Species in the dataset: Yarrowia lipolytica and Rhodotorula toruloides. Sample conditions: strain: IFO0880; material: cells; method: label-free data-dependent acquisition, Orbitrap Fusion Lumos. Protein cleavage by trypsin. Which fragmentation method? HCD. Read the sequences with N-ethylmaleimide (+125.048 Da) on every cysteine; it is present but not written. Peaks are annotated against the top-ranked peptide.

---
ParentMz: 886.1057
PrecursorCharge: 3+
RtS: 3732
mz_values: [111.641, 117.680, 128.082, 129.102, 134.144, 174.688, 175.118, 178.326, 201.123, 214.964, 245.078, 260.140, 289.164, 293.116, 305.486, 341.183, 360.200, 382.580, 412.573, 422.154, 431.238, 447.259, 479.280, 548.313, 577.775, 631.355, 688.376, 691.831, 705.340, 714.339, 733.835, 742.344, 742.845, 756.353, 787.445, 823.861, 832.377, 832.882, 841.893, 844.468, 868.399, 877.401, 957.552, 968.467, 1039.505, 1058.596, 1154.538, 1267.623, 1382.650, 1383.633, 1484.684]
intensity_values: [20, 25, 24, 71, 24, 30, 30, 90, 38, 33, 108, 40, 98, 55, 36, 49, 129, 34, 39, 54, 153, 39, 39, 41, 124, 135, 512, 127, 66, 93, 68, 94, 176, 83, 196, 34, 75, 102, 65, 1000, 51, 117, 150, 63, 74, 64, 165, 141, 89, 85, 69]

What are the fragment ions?
175.118: y1 +R
289.164: y3 +GG
360.200: y4 +A
431.238: y5 +A
631.355: y7 +SI
688.376: y8 +G
787.445: y9 +V
844.468: y10 +G
957.552: y11 +I
479.280: y11 2+
1058.596: y12 +T
968.467: b9
1039.505: b10 +A
1154.538: b11 +D
577.775: b11 2+
1267.623: b12 +I
1382.650: b13 +D
691.831: b13 2+
756.353: b14 2+ +E
201.123: internal-SI
245.078: internal-DE

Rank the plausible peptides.
KPALNADEEADIDESTIGVGSIAAGGR - very high